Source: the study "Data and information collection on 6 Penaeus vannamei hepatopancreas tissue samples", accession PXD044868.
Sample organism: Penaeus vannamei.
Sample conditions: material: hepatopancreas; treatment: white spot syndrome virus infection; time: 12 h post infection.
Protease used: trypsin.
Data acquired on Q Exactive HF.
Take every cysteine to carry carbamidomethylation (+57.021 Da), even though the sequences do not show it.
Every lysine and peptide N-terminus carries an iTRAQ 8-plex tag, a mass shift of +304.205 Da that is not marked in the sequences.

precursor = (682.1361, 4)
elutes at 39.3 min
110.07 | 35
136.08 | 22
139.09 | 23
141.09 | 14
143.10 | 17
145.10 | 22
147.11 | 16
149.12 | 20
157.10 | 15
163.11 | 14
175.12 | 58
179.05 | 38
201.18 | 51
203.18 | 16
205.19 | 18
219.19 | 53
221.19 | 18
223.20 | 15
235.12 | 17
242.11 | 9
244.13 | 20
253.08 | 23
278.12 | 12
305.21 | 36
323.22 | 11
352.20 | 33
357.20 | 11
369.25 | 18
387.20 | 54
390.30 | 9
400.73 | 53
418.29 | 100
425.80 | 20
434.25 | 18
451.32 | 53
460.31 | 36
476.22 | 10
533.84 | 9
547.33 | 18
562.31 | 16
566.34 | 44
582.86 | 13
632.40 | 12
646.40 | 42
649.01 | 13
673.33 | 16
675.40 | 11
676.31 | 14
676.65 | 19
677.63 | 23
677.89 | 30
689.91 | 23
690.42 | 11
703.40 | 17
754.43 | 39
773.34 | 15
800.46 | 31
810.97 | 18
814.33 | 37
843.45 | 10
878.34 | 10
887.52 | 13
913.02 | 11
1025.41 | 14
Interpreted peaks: {"immonium H": 110.07, "y3(2+)": 352.20, "y4(2+)": 400.73, "b1": 434.25, "y1": 451.32, "b2": 562.31, "y2": 566.34, "b5(2+)": 582.86, "b6(2+)": 632.40, "b3": 675.40, "precursor-H2O(4+)": 677.63, "precursor-NH3(4+)": 677.89, "b7(2+)": 689.91, "y3": 703.40, "b8(2+)": 754.43, "y4": 800.46, "b9(2+)": 810.97, "b11(2+)": 913.02}
Candidates, best first:
#1 EQIGKVDEIFGTPHDK: very high
Modified residues: only the fixed ones
Elemental formula: C101[13C]21H197N30[15N]3O36
Precursor mass error: -2.3 ppm
Bonds covered: 13 of 15
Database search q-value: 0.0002
Precursor neutral mass: 2724.515 Da
Residues the ladder does not order: G4-K5, F10-G11